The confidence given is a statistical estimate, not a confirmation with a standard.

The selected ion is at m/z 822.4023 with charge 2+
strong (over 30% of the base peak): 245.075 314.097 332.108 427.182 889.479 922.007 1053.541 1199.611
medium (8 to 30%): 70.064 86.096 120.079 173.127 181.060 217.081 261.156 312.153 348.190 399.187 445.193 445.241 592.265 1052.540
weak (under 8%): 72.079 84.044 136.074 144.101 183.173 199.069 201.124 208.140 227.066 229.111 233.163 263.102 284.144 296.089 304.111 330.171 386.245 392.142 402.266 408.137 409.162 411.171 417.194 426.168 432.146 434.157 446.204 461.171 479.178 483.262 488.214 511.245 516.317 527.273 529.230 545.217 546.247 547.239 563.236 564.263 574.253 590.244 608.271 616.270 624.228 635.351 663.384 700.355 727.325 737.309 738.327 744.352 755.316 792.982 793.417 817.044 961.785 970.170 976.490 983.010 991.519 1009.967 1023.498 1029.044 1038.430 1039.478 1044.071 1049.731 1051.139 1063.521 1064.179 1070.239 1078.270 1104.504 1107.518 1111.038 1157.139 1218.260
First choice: no reliable match
Measured neutral mass: 1642.790 Da

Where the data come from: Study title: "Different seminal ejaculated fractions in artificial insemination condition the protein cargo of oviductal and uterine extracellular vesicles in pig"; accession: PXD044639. The sample originates from Sus scrofa domesticus. Sample details: strain: Large White x Landrace crossbred sows; time: day 6 after onset of estrus or insemination; method: Agilent 6550 Q-TOF, reversed-phase C18, positive ESI, auto MS/MS. The peptides come from proteins digested with trypsin. Peptide fragmentation: CID.